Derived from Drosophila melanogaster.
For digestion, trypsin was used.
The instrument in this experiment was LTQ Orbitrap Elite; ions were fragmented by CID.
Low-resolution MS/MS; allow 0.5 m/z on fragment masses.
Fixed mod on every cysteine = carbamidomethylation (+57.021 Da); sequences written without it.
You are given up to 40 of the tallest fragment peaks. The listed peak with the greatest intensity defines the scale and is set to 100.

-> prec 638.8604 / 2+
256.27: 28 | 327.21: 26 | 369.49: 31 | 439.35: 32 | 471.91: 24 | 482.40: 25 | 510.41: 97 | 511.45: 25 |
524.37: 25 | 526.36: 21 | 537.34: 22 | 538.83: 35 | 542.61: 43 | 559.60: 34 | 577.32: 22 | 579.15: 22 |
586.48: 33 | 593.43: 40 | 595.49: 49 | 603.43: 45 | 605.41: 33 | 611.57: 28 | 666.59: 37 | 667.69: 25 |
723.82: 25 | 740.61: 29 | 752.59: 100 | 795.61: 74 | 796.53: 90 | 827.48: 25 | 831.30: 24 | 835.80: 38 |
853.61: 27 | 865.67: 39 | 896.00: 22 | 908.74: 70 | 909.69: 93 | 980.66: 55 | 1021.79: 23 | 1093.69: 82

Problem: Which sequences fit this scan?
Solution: ALAILEEINYK - 99%

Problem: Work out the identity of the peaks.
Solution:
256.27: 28 b3 | 327.21: 26 ? | 369.49: 31 b4 | 439.35: 32 ? | 471.91: 24 ? | 482.40: 25 b5 | 510.41: 97 ? | 511.45: 25 ? |
524.37: 25 ? | 526.36: 21 ? | 537.34: 22 y4 | 538.83: 35 ? | 542.61: 43 ? | 559.60: 34 ? | 577.32: 22 ? | 579.15: 22 ? |
586.48: 33 ? | 593.43: 40 ? | 595.49: 49 ? | 603.43: 45 y10^2+ | 605.41: 33 ? | 611.57: 28 b6 | 666.59: 37 y5 | 667.69: 25 ? |
723.82: 25 ? | 740.61: 29 b7 | 752.59: 100 ? | 795.61: 74 y6 | 796.53: 90 ? | 827.48: 25 ? | 831.30: 24 ? | 835.80: 38 ? |
853.61: 27 b8 | 865.67: 39 ? | 896.00: 22 ? | 908.74: 70 y7 | 909.69: 93 ? | 980.66: 55 ? | 1021.79: 23 y8 | 1093.69: 82 ?

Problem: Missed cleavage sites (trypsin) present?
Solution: Count: 0.